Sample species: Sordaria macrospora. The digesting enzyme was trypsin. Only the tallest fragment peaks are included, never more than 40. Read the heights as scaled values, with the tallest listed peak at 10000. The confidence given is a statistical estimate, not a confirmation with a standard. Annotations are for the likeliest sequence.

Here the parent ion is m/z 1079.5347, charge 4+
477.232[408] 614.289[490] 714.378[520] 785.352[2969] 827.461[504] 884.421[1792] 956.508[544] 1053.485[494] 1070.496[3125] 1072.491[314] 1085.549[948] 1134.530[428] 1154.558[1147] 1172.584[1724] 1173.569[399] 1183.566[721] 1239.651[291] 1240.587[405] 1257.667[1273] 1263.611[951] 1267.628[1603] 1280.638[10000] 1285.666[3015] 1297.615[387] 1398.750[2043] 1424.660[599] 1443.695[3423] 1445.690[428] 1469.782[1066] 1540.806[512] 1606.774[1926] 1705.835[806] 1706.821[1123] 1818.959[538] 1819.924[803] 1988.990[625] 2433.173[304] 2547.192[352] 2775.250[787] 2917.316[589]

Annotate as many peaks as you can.
477.232: y4, 614.289: y5 +H, 785.352: y7 +GN, 884.421: y8 +V, 1070.496: y9 +W, 1183.566: y10 +I, 1280.638: y11 +P, 1443.695: y12 +Y, 1606.774: y13 +Y, 1705.835: y14 +V, 1988.990: y17 +GIL, 2547.192: y22, 2775.250: y24 +NN, 714.378: b6, 827.461: b7 +L, 956.508: b8 +E, 1085.549: b9 +E, 1172.584: b10 +S, 1285.666: b11 +I, 1398.750: b12 +I, 1469.782: b13 +A, 1540.806: b14 +A, 1053.485: y9-NH3, 1263.611: y11-NH3, 1154.558: b10-H2O, 1267.628: b11-H2O, 1240.587: b23-NH3++, 1257.667: a11

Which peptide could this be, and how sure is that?
1. KVNKEDLEESIIAANNDDNVDGILVYYPIWVGNHSQDK	99%

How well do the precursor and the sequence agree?
Theoretical m/z 1079.5343; mass error +0.4 ppm.

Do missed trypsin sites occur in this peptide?
After K1 and K4; 2 in total.

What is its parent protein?
Methylenetetrahydrofolate dehydrogenase [NAD(+)] (SMACR_00239, A0A8S9A912), residues 120 to 157.